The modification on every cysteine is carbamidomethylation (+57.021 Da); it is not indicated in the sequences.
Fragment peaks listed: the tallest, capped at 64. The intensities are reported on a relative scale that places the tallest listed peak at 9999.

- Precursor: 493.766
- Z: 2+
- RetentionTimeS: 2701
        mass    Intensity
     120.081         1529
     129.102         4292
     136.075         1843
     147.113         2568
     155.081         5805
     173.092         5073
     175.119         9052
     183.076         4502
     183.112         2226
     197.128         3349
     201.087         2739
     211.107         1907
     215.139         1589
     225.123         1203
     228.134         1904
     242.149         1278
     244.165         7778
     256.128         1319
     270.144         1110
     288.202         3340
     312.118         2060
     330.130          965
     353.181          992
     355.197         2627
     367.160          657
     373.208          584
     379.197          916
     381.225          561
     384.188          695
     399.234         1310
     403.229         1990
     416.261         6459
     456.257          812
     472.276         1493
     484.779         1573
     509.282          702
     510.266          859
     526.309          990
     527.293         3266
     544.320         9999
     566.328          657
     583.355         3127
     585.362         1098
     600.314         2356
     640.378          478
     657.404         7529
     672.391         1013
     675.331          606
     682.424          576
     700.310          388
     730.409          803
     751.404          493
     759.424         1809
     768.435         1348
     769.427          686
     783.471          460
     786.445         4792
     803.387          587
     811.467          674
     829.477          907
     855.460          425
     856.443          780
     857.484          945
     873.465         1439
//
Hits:
  EAELQQLR	50%
  EAEIQQLR	50%
Neutral mass: 985.517 Da
Peak identities (first sequence): 175.119: y1 +R, 288.202: y2 +L, 416.261: y3 +Q, 544.320: y4 +Q, 657.404: y5 +L, 786.445: y6 +E, 857.484: y7 +A, 201.087: b2 +EA, 330.130: b3 +E, 399.234: y3-NH3, 526.309: y4-H2O, 527.293: y4-NH3, 640.378: y5-NH3, 768.435: y6-H2O, 183.076: b2-H2O, 312.118: b3-H2O, 173.092: a2, 242.149: internal-LQ

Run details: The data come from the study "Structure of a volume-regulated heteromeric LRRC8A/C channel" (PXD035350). Organisms in this study: Homo sapiens and Mus musculus. Affinity-purified LRRC8A/C volume-regulated anion channel complexes from HEK293 cells (endogenous or overexpressed) were analysed by targeted mass spectrometry. Heavy-labelled reference peptides were used to determine the absolute ratio of LRRC8A to LRRC8C subunits. Digestion: trypsin. Mass spectrometer: Orbitrap Exploris 480.